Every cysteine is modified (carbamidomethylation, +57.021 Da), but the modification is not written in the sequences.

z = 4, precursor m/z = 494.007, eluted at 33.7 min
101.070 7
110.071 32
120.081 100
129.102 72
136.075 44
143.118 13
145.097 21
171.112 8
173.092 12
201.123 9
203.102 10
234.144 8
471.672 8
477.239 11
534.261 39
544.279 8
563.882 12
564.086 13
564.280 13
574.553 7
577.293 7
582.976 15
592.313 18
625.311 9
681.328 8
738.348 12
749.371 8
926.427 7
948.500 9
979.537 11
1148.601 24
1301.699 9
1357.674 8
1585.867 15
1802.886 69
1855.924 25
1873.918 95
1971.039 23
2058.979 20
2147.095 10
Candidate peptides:
1. VAYRPGGFKASTGFGSNTR | 90%
Chemical formula: C87H133N27O26
Intensity explained: 52%
Species: Mus musculus
Explained peaks:
  120.08 imm(F)
  1873.92 y18
  1802.89 y17
  136.08 imm(Y)
  534.26 y5
  1855.92 y18-H2O
  143.12 a2
  738.35 y7
  477.24 y4
  625.31 y18^3
  681.33 y6
  171.11 b2
  926.43 y9

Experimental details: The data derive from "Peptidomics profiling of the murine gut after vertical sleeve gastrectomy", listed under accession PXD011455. Source organism: Mus musculus. Sample details: extract: 80% acetonitrile supernatant, HLB solid phase extraction, reduced and alkylated peptides. The experiment did not involve protease digestion of the sample. Which instrument? Q Exactive.